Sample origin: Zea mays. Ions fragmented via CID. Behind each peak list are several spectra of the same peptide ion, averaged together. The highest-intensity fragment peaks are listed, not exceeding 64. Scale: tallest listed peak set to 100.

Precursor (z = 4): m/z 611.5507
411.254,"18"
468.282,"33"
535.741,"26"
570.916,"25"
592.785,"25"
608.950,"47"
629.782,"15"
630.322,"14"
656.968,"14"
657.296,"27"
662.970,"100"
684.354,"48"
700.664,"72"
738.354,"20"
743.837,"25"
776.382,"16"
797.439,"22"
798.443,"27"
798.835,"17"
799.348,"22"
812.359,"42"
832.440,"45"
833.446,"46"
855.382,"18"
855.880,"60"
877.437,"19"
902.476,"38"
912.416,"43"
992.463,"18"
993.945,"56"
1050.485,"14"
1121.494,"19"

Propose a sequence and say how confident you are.
#1 ETLIYLSHLDHEDTEQQMLK 0.99

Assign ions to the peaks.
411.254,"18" [unassigned]
468.282,"33" [unassigned]
535.741,"26" [unassigned]
570.916,"25" [y14 3+]
592.785,"25" [unassigned]
608.950,"47" [unassigned]
629.782,"15" [y10 2+]
630.322,"14" [y5-NH3]
656.968,"14" [unassigned]
657.296,"27" [unassigned]
662.970,"100" [y16 3+]
684.354,"48" [unassigned]
700.664,"72" [y17 3+]
738.354,"20" [y18 3+]
743.837,"25" [y12 2+]
776.382,"16" [y6]
797.439,"22" [unassigned]
798.443,"27" [unassigned]
798.835,"17" [unassigned]
799.348,"22" [unassigned]
812.359,"42" [y13 2+]
832.440,"45" [unassigned]
833.446,"46" [unassigned]
855.382,"18" [unassigned]
855.880,"60" [y14 2+]
877.437,"19" [y7]
902.476,"38" [unassigned]
912.416,"43" [y15 2+]
992.463,"18" [y8]
993.945,"56" [y16 2+]
1050.485,"14" [y17 2+]
1121.494,"19" [y9]

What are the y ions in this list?
y6, y7, y8, y9, y10, y12, y13, y14, y15, y16, y17 and y18.